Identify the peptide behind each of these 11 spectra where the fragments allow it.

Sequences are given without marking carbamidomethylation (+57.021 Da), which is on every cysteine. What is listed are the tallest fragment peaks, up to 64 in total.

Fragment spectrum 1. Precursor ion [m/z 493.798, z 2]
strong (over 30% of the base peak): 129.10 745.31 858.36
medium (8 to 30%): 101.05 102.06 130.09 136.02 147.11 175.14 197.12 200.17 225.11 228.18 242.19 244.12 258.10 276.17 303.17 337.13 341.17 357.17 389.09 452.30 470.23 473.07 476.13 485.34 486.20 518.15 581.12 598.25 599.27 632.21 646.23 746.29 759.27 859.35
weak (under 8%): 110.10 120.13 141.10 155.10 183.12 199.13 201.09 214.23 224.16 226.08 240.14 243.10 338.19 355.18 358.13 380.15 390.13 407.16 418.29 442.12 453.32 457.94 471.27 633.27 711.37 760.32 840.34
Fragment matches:
147.11,y1 +K
276.17,y2 +E
389.09,y3 +I
632.21,y5 +N[+0.9840]Q
745.31,y6 +I
858.36,y7 +I
242.19,b2 +KI
355.18,b3 +I
470.23,b4 +N[+0.9840]
598.25,b5 +Q
711.37,b6 +I
129.10,y1-H2O
258.10,y2-H2O
224.16,b2-H2O
225.11,b2-NH3
337.13,b3-H2O
101.05,a1
214.23,a2
471.27,b4 isotope
633.27,y5 isotope
746.29,y6 isotope
859.35,y7 isotope
Sequence: KIIN[+0.9840]QIEK
Confidence in the match: 65%
Runners-up: KIINQ[+0.9840]IEK, 30%

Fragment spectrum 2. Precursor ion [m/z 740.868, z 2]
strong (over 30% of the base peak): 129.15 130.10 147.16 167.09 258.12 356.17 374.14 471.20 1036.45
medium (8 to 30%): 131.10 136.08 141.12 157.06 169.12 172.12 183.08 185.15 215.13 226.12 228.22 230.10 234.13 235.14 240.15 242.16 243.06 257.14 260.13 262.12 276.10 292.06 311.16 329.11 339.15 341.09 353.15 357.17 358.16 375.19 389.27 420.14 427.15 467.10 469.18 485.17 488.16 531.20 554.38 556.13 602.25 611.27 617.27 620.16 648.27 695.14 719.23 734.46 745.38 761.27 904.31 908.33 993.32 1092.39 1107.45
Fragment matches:
147.16,y1 +K
374.14,y3 +LN
488.16,y4 +N
617.27,y5 +E
745.38,y6 +K
908.33,y7 +Y
228.22,b2 +NI
329.11,b3 +T
993.32,b8
1107.45,b9 +N
129.15,y1-H2O
356.17,y3-H2O
471.20,y4-NH3
311.16,b3-H2O
427.15,b4-NH3
556.13,b5-NH3
719.23,b6-NH3
136.08,Y immonium
Sequence: NITN[+0.9840]EYKENLNK
Confidence in the match: 98%

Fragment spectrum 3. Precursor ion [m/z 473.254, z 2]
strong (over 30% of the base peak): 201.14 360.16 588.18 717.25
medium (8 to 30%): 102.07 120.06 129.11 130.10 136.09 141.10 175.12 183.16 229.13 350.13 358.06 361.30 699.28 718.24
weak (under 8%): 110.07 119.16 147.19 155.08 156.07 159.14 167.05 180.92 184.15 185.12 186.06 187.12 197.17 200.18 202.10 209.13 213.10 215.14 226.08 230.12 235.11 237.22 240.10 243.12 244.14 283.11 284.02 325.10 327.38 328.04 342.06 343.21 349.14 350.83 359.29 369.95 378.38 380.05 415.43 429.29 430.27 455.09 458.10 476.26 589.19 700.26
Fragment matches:
360.16,y3 +NVK
588.18,y5 +IN[+0.9840]
243.12,b2 +KN
358.06,b3 +D
129.11,y1-H2O
229.13,y2-NH3
458.10,y4-NH3
226.08,b2-NH3
215.14,a2
361.30,y3 isotope
589.19,y5 isotope
Sequence: KNDIN[+0.9840]NVK
Confidence in the match: 85%
Runners-up: KNDINN[+0.9840]VK, 5%

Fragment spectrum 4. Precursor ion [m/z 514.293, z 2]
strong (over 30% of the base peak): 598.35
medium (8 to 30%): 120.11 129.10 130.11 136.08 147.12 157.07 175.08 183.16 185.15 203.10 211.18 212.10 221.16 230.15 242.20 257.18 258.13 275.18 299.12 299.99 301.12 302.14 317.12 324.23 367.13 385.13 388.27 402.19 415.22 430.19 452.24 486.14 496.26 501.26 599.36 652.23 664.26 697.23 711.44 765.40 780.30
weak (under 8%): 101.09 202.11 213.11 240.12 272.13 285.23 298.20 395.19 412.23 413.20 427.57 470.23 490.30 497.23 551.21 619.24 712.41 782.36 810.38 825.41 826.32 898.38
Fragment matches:
147.12,y1 +K
275.18,y2 +Q
388.27,y3 +I
501.26,y4 +L
598.35,y5 +P
711.44,y6 +L
202.11,b2 +SN
317.12,b3 +N[+0.9840]
430.19,b4 +L
129.10,y1-H2O
257.18,y2-H2O
258.13,y2-NH3
185.15,b2-NH3
299.12,b3-H2O
412.23,b4-H2O
402.19,a4
599.36,y5 isotope
712.41,y6 isotope
Sequence: SNN[+0.9840]LPLIQK
Confidence in the match: 50%
Runners-up: SN[+0.9840]NLPLIQK, 50%

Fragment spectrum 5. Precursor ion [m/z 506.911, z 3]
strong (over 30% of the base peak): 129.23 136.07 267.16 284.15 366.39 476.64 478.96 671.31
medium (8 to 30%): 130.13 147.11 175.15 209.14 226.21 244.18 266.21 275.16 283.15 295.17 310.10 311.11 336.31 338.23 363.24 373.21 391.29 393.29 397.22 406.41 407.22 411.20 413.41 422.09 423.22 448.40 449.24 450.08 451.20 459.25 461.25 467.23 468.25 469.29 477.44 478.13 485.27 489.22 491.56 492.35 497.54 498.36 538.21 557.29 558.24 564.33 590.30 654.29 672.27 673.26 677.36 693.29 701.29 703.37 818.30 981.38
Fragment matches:
147.11,y1 +K
284.15,y2 +H
397.22,y3 +L
557.29,y4 +C
671.31,y5 +N
336.31,y5 2+
818.30,y6 +F
981.38,y7 +Y
491.56,y7 2+
244.18,b2 +DK
538.21,b4 +FF
701.29,b5 +Y
129.23,y1-H2O
267.16,y2-NH3
654.29,y5-NH3
373.21,b3-H2O
363.24,a3
136.07,Y immonium
672.27,y5 isotope
Sequence: DKFFYFNCLHK
Confidence in the match: 99%

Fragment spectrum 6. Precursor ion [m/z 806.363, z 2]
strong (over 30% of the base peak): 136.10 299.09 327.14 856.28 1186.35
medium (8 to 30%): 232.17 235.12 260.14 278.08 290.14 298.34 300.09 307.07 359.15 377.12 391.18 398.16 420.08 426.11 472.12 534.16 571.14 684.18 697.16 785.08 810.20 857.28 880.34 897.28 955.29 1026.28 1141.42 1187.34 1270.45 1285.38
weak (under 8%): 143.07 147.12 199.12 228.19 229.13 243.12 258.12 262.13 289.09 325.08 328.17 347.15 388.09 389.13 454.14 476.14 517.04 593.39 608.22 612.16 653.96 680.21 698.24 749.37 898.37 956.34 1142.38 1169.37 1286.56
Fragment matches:
147.12,y1 +K
307.07,y2 +C
420.08,y3 +L
534.16,y4 +N
810.20,y6 +LY
897.28,y7 +S
1026.28,y8 +E
1186.35,y9 +C
1285.38,y10 +V
327.14,b2 +YY
426.11,b3 +V
289.09,y2-H2O
517.04,y4-NH3
680.21,y5-NH3
880.34,y7-NH3
1169.37,y9-NH3
299.09,a2
398.16,a3
697.16,y5 or b5-H2O
898.37,y7 isotope
1187.34,y9 isotope
1286.56,y10 isotope
Sequence: YYVCESLYNLCK
Confidence in the match: 99%

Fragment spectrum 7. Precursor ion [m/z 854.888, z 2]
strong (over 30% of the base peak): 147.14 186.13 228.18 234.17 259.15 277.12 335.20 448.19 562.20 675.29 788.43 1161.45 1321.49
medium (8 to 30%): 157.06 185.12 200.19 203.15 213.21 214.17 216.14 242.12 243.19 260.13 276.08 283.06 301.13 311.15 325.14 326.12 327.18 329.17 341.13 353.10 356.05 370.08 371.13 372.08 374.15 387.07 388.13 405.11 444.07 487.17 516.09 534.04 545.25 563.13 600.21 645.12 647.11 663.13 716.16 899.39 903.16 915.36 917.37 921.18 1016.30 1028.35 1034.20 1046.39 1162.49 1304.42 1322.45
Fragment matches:
147.14,y1 +K
234.17,y2 +S
335.20,y3 +T
448.19,y4 +I
562.20,y5 +N
675.29,y6 +I
788.43,y7 +L
917.37,y8 +E
1046.39,y9 +E
1161.45,y10 +D
1321.49,y11 +C
203.15,b2 +SN[+0.9840]
388.13,b4 +GQ
663.13,b6 +CD
921.18,b8 +EE
1034.20,b9 +L
545.25,y5-NH3
899.39,y8-H2O
1304.42,y11-NH3
185.12,b2-H2O
242.12,b3-H2O
370.08,b4-H2O
645.12,b6-H2O
903.16,b8-H2O
1016.30,b9-H2O
563.13,y5 isotope
1162.49,y10 isotope
1322.45,y11 isotope
Sequence: SN[+0.9840]GQCDEELINITSK
Confidence in the match: 99%

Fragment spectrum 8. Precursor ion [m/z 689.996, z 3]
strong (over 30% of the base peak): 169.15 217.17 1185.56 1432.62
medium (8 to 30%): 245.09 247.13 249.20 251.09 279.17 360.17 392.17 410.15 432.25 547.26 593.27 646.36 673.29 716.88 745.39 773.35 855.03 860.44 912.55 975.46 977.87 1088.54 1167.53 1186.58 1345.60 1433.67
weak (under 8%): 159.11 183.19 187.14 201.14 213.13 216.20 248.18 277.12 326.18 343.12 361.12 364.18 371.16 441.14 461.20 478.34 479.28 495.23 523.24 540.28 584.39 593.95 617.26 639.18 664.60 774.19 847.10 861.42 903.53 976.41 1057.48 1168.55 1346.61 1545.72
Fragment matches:
432.25,y3 +REK
547.26,y4 +D
646.36,y5 +V
745.39,y6 +V
860.44,y7 +D
975.46,y8 +D
1088.54,y9 +L
1185.56,y10 +P
593.27,y10 2+
1345.60,y11 +C
673.29,y11 2+
1432.62,y12 +S
716.88,y12 2+
1545.72,y13 +L
773.35,y13 2+
855.03,y14 2+ +Y
912.55,y15 2+ +D
977.87,y16 2+ +M
245.09,b2 +IM
360.17,b3 +D
523.24,b4 +Y
479.28,y8-H2O 2+
584.39,y10-H2O 2+
903.53,y15-H2O 2+
217.17,a2
495.23,a4
361.12,b3 isotope
861.42,y7 isotope
976.41,y8 isotope
1186.58,y10 isotope
1346.61,y11 isotope
1433.67,y12 isotope
Sequence: IMDYLSCPLDDVVDREK
Confidence in the match: 99%

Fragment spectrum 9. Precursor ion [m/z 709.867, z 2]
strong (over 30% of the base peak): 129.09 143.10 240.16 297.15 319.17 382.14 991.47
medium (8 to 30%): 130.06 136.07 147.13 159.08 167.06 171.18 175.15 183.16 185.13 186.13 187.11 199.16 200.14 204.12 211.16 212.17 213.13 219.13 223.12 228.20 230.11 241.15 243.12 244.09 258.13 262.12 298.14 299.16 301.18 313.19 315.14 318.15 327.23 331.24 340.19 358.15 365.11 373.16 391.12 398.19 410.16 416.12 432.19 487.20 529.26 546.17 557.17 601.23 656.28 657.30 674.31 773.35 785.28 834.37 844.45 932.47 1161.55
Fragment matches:
147.13,y1 +K
204.12,y2 +G
319.17,y3 +N[+0.9840]
432.19,y4 +L
546.17,y5 +N
674.31,y6 +Q
773.35,y7 +V
844.45,y8 +A
991.47,y9 +F
1161.55,y11 +GI
258.13,b2 +EQ
315.14,b3 +G
129.09,y1-H2O
187.11,y2-NH3
301.18,y3-H2O
529.26,y5-NH3
657.30,y6-NH3
240.16,b2-H2O
297.15,b3-H2O
410.16,b4-H2O
557.17,b5-H2O
230.11,a2
Sequence: EQGIFAVQNLN[+0.9840]GK
Confidence in the match: 98%

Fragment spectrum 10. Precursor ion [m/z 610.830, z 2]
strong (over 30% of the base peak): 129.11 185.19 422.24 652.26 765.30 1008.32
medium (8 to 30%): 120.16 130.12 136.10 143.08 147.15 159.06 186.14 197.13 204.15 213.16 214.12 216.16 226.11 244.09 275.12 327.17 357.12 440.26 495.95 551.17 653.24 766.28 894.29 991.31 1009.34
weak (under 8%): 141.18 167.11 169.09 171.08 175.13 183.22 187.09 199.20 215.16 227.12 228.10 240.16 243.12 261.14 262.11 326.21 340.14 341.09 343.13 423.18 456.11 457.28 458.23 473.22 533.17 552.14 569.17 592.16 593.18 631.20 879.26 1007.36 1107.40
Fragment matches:
147.15,y1 +K
275.12,y2 +K
422.24,y3 +F
652.26,y5 +DN[+0.9840]
765.30,y6 +I
894.29,y7 +E
214.12,b2 +NV
327.17,b3 +L
456.11,b4 +E
569.17,b5 +I
129.11,y1-H2O
197.13,b2-NH3
551.17,b5-H2O
120.16,F immonium
423.18,y3 isotope
552.14,b5-H2O isotope
653.24,y5 isotope
766.28,y6 isotope
Sequence: NVLEIDN[+0.9840]FKK
Confidence in the match: 99%

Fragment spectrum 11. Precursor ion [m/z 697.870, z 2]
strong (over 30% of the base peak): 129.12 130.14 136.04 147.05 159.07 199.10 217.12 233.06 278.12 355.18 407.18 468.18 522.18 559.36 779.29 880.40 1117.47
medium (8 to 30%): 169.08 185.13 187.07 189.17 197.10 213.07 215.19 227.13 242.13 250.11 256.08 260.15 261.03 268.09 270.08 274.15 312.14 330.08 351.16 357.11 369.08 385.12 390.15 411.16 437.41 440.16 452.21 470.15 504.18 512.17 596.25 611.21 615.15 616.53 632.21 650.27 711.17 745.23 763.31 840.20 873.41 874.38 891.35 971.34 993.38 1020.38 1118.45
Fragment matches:
147.05,y1 +K
260.15,y2 +L
407.18,y3 +F
522.18,y4 +N[+0.9840]
650.27,y5 +K
763.31,y6 +I
891.35,y7 +Q
1020.38,y8 +E
1117.47,y9 +P
559.36,y9 2+
278.12,b2 +YN
632.21,b5 +PEQ
745.23,b6 +I
873.41,b7 +K
242.13,y2-H2O
390.15,y3-NH3
874.38,y7-NH3
357.11,b3-H2O
615.15,b5-NH3
971.34,b8-NH3
250.11,a2
504.18,b4 or y4-H2O
Sequence: YNPEQIKN[+0.9840]FLK
Confidence in the match: 99%

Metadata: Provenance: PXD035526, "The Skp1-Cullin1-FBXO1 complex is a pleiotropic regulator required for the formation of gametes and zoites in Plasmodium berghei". Source species: Plasmodium berghei anka. Fragment tolerance: 0.5 m/z.